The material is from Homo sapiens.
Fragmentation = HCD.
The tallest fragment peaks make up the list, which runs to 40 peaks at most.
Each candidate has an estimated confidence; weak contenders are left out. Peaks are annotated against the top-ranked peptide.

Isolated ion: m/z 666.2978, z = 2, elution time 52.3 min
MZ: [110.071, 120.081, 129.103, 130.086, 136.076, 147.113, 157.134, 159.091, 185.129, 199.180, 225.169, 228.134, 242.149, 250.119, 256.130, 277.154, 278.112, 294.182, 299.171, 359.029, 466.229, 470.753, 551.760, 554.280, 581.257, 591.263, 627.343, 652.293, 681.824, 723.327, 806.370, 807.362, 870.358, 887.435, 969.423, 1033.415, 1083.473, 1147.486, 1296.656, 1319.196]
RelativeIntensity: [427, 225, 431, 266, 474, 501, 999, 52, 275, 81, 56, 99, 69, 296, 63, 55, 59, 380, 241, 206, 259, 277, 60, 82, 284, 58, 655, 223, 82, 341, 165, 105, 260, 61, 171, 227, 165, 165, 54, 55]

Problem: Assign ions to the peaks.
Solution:
147.11	y1 +K
294.18	y2 +F
466.23	y4 +GD
581.26	y5 +D
652.29	y6 +A
723.33	y7 +A
870.36	y8 +M[Oxidation]
1147.49	y10 +NY
185.13	b2 +AI
299.17	b3 +N
129.10	y1-H2O
130.09	y1-NH3
277.15	y2-NH3
806.37	y8-CH4SO
1083.47	y10-CH4SO
591.26	b5-H2O
157.13	a2
228.13	internal IN
250.12	internal NY-CO
278.11	internal NY
120.08	Imm-F
136.08	Imm-Y

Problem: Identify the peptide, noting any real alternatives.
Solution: AINYM[Oxidation]AADGDFK
Confidence in the match: 0.99

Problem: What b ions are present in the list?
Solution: b2 and b3.